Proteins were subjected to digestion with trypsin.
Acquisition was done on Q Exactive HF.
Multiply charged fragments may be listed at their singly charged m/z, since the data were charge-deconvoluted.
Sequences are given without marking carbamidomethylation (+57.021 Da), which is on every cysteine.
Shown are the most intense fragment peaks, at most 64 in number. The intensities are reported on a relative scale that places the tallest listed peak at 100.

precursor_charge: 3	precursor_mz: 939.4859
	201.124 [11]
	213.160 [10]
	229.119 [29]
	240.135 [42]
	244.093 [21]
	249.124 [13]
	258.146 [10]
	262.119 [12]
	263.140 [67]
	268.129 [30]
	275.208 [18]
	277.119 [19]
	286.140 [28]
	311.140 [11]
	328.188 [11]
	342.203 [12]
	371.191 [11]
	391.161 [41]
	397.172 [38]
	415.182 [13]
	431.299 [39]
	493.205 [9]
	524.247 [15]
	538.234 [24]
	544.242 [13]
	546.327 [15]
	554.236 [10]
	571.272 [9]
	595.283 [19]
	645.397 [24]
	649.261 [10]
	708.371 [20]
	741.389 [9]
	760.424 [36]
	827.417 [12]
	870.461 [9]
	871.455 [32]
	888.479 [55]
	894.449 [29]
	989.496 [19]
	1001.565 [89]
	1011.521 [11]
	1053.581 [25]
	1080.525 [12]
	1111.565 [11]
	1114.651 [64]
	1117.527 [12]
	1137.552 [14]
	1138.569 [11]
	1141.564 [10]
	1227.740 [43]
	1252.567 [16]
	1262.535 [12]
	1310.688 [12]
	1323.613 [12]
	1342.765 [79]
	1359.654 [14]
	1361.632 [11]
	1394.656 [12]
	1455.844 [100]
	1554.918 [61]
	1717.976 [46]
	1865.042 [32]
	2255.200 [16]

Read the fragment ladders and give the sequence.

The precursor has m/z 939.4859 and charge 3+, which gives a neutral mass of 2815.436 Da.

y-ion series, C-terminus onward, starting at 19.018 (water plus a proton):
y2 275.208: +256.190 = maybe K + K
y 431.299: +156.091 = a gap (could be R, or G + V, in either order)
y 546.327: +115.028 = D
y 645.397: +99.070 = V
y 760.424: +115.027 = D
y 888.479: +128.055 = Q
y 1001.565: +113.086 = L/I
y 1114.651: +113.086 = L/I
y 1227.740: +113.089 = L/I
y 1342.765: +115.025 = D
y 1455.844: +113.079 = L/I
y 1554.918: +99.074 = V
y 1717.976: +163.058 = Y
y 1865.042: +147.066 = F
y 2255.200: +390.158 = residues left unassigned
MH+ minus the last y ion: 561.24 = residues left unassigned

b series, read from the N-terminus, beginning at a proton (1.007):
b 286.140: +285.133 = a gap (could be E + R, or V + W, in either order)
b 415.182: +129.042 = E
b 1262.535: +847.353 = residues left unassigned

From b 415.182, y 2255.200 and the neutral mass: 147.07 = F

What the steps support is {285.133}EF{390.158}FYVLDLLLQDVD{156.091}{256.190}; they leave the rest open. Leu and Ile weigh the same, so both are written L.

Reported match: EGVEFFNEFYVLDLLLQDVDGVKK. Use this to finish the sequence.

Gap 285.133 -> EGV (285.132)
Gap 390.158 -> FNE (390.154)
Gap 156.091 -> GV (156.090)
Gap 256.190 -> KK (256.190)
The whole peptide comes to 2815.432 Da, against 2815.436 measured.

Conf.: 99%
Labelled peaks: internal-VE-CO 201.12, internal-VL 213.16, internal-VE 229.12, internal-NE 244.09, internal-EF-CO 249.12, a3 258.15, internal-FN 262.12, internal-YV 263.14, b3-H2O 268.13, y2 275.21, internal-EF 277.12, b3 286.14, internal-FY 311.14, internal-VLD 328.19, internal-LDL 342.20, internal-VDGV 371.19, internal-FNE 391.16, b4-H2O 397.17, b4 415.18, y4 431.30, internal-EFFN 538.23, b5-H2O 544.24, y5 546.33, y6 645.40, y7 760.42, y8-H2O 870.46, y8-NH3 871.46, y8 888.48, y9 1001.57, y10 1114.65, y11 1227.74, b10 1262.54, y12 1342.77, y13 1455.84, y14 1554.92, y15 1717.98, y16 1865.04, y19 2255.20